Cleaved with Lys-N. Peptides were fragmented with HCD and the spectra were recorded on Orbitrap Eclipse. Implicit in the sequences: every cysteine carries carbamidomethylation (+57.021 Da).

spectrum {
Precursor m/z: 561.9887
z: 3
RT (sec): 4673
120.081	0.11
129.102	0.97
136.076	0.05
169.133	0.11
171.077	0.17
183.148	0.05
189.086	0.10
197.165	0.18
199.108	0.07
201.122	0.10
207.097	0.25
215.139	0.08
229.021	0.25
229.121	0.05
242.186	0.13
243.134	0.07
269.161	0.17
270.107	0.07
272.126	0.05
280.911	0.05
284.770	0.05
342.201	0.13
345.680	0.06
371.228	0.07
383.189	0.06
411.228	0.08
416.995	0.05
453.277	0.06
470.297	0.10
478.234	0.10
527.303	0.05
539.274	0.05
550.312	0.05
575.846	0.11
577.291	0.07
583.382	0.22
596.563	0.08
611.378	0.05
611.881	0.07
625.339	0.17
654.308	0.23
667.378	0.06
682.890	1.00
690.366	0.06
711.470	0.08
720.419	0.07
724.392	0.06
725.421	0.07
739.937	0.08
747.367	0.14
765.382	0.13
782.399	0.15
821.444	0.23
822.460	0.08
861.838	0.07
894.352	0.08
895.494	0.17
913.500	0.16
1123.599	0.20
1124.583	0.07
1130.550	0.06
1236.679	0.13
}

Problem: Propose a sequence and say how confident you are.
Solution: KIEVIKPGDLGVDLTS
Est. probability: 99%
Next best: nothing close

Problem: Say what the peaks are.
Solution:
207.097	y2+
242.186	b2+
371.228	b3+
470.297	b4+
583.382	b5+
711.470	b6+
575.846	b11++
682.890	b13++
189.086	y2-H2O+
453.277	b4-NH3+
270.107	int(PGD)
272.126	int(GVD)
342.201	int(IEV)
383.189	int(PGDL)